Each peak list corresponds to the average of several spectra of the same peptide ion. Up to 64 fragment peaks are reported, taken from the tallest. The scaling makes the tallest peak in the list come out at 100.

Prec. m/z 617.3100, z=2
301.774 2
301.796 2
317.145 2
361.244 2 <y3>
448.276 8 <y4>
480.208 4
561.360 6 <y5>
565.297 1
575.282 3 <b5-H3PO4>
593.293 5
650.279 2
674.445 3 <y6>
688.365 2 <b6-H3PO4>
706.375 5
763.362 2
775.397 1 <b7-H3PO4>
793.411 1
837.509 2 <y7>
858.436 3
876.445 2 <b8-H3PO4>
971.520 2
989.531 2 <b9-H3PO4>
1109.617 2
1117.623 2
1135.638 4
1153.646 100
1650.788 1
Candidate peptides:
- T[Phospho]SQYLLSTLK | 70%
- TS[Phospho]QYLLSTLK | 30%
Localization is not certain.
Organism: Escherichia coli

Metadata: The sample was obtained from Escherichia coli. Peptides were fragmented with HCD.